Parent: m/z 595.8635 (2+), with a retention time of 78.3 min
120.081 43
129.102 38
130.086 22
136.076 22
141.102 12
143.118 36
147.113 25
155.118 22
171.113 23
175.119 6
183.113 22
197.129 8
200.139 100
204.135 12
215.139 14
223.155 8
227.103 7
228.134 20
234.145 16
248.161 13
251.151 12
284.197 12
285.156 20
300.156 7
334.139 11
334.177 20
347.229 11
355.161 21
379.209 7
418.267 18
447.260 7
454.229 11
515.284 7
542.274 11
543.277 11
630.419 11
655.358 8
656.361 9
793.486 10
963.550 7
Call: GLNIYGLLISK
Assignment confidence: 99%
Modified residues: none; Formula: C56H95N13O15; Theoretical neutral mass: 1189.7071 Da; Error: +4.5 ppm; Matched intensity: 39%; Bond coverage: 7 of 10; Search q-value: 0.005; Protein: Lipoprotein (TDE_1702, Q73M09); Position in protein: 110-120; Species: Treponema denticola; Precursor neutral mass: 1189.712 Da; Residues whose order the peaks leave open: G1-L2, G6-L8
Peak identities: y1-H2O at 129.102, y1-NH3 at 130.086, immonium Y at 136.076, a2 at 143.118, y1 at 147.113, b2 at 171.113, y2 at 234.145, int. GLL at 284.197, b3 at 285.156, int. IYG at 334.177, y3 at 347.229, int. IYGL at 447.260, y6 at 630.419, y7 at 793.486

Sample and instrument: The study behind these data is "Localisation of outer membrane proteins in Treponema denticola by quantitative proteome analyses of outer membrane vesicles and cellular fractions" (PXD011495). Taxon: Treponema denticola ATCC 35405. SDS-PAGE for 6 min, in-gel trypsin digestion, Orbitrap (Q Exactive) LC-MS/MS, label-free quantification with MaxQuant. Sample conditions: strain: ATCC 35405. Enzyme used for proteolysis: trypsin. Data were collected with HCD fragmentation on Q Exactive.